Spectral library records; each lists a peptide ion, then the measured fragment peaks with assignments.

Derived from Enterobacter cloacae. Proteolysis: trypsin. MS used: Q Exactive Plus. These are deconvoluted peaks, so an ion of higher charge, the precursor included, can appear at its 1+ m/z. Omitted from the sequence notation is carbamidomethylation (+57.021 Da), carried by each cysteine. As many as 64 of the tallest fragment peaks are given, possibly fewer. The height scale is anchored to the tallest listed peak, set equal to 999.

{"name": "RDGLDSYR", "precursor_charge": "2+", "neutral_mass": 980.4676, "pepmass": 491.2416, "masses": [70.066,70.356,72.082,74.061,84.045,84.082,86.097,87.056,88.040,91.058,101.072,102.056,110.072,112.087,115.087,120.081,123.044,127.087,129.103,130.049,130.087,136.076,143.118,147.113,157.108,158.092,175.071,175.119,181.097,187.107,197.129,204.134,210.026,260.197,262.152,272.134,272.169,288.202,332.193,361.201,406.230,416.726,420.995,425.216,428.288,481.722,482.231,540.239,557.268,590.290,596.276,615.330,644.296,653.308,710.349,752.357,764.347,794.427,807.359,825.373,858.431,876.473,964.449,981.473], "heights": [145,23,121,41,40,115,230,22,37,17,41,53,57,42,29,47,21,28,162,15,43,92,31,77,17,48,25,171,18,17,49,20,19,36,143,22,21,23,16,16,29,18,50,110,20,34,37,19,105,16,38,15,43,16,51,21,16,20,19,21,19,55,143,999], "assignment": ["","","","","","","immonium L/I","","immonium D","","","","","immonium R-NH3","","","","","","","","immonium Y","","","y1-H2O","y1-NH3","","y1","","","","","","","","b2","","","","","","","","y3","","","prec-H2O 2+","y4","b5","","","","b6","","y6","","","","b7","y7","","","","prec"]}
Chance of being right: 0.99

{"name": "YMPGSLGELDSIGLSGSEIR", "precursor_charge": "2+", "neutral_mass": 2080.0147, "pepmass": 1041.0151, "masses": [155.082,159.091,175.120,187.144,212.104,215.140,219.113,224.103,242.114,243.135,267.117,288.203,289.163,309.192,327.204,337.188,355.198,415.187,473.280,500.272,541.265,561.301,641.317,648.332,654.348,676.344,751.370,761.418,769.377,818.440,820.434,856.405,931.523,941.497,951.479,969.491,989.505,1000.542,1018.559,1020.551,1066.534,1111.549,1133.582,1135.568,1139.590,1161.574,1173.590,1226.578,1242.587,1246.668,1248.656,1355.671,1368.648,1375.702,1414.715,1432.731,1545.813,1632.846,1689.882,1690.854,1768.910,1786.922,1788.906,2594.217], "heights": [37,21,66,22,17,19,82,31,72,17,77,54,50,17,44,42,43,26,17,32,70,40,19,102,52,56,19,38,90,259,17,29,49,19,26,31,17,56,184,23,17,36,178,21,22,24,20,27,21,171,21,24,19,72,30,320,85,33,32,26,99,999,34,101], "assignment": ["int PG","","y1","","","int EL-CO","","int PGS-H2O","int PGS","int EL","a2","y2","","","","","int PGSL","","","","int PGSLGE","y5","","y6","","","","y7","","y8","","","y9","","","","","y10-H2O","y10","","","","y11","","","","","","","y12","","","","y13","y14-H2O","y14","y15","y16","y17","","y18-H2O","y18","",""]}
Chance of being right: 0.99